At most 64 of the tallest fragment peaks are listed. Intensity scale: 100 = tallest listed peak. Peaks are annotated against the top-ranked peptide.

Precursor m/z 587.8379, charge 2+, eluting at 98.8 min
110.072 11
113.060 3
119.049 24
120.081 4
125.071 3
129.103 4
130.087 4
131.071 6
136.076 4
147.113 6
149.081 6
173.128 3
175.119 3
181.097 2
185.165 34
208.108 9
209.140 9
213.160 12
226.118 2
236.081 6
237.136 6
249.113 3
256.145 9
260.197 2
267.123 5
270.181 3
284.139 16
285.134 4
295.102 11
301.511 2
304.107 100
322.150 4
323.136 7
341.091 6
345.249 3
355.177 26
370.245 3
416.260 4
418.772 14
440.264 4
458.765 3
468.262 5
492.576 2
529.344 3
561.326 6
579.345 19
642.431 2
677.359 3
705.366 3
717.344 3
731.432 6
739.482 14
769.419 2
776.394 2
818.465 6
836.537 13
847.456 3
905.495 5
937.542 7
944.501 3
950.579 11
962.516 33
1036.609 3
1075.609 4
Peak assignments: y1 (147.113) | y3 (345.249) | y5 (561.326) | y7 (731.432) | y8 (818.465) | y9 (905.495) | y10 (962.516) | y11 (1075.609) | b2 (213.160) | b3 (270.181) | y1-H2O (129.103) | y1-NH3 (130.087) | y10-H2O (944.501) | a2 (185.165)
First choice: VLGSSGITDVVK, almost certain
Elemental formula: C51H91N13O18 | Monoisotopic mass: 1173.6605 Da | Share of listed intensity explained: 23% | From protein: L-lactate dehydrogenase A chain (LDHA, P00340) | Residues: 294-305 | Protein's organism: Gallus gallus

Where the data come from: The sample: organism: Gallus gallus; fraction: high-pH fraction 7. Proteins were cut into peptides with trypsin. Instrument used: Q Exactive. Fragmentation used: HCD.